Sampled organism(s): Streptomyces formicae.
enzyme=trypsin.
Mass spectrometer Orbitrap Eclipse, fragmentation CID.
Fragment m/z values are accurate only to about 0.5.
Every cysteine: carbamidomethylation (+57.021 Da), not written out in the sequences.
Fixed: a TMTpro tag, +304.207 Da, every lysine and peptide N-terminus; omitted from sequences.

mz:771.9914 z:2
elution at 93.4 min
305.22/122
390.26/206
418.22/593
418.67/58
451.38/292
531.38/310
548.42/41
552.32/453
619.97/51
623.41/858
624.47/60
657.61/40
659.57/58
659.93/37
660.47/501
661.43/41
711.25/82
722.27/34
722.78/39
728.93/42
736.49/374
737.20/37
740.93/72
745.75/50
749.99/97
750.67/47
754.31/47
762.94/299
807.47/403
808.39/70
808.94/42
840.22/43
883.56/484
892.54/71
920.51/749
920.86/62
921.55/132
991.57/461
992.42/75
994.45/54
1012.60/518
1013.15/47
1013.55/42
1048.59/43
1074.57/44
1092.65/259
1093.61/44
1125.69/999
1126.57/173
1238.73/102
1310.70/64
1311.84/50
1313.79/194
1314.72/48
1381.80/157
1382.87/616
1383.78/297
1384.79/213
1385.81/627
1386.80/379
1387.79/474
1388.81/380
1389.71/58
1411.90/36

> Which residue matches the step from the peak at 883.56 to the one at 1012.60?
The residue mass of glutamate (E) is 129.04, which matches the gap of 129.04.

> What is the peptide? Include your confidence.
IIEFIATK
Chance of being right: 99%
Next best: none in contention

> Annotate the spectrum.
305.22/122 none
390.26/206 a1
418.22/593 b1
418.67/58 none
451.38/292 y1
531.38/310 b2
548.42/41 none
552.32/453 y2
619.97/51 none
623.41/858 y3
624.47/60 y3+i
657.61/40 none
659.57/58 none
659.93/37 none
660.47/501 b3
661.43/41 b3+i
711.25/82 none
722.27/34 none
722.78/39 none
728.93/42 none
736.49/374 y4
737.20/37 none
740.93/72 none
745.75/50 none
749.99/97 none
750.67/47 none
754.31/47 none
762.94/299 precursor-18^2
807.47/403 b4
808.39/70 b4+i
808.94/42 none
840.22/43 none
883.56/484 y5
892.54/71 a5
920.51/749 b5
920.86/62 none
921.55/132 none
991.57/461 b6
992.42/75 b6+i
994.45/54 none
1012.60/518 y6
1013.15/47 none
1013.55/42 none
1048.59/43 none
1074.57/44 b7-18
1092.65/259 b7
1093.61/44 b7+i
1125.69/999 y7
1126.57/173 y7+i
1238.73/102 none
1310.70/64 none
1311.84/50 none
1313.79/194 none
1314.72/48 none
1381.80/157 none
1382.87/616 none
1383.78/297 none
1384.79/213 none
1385.81/627 none
1386.80/379 none
1387.79/474 none
1388.81/380 none
1389.71/58 none
1411.90/36 none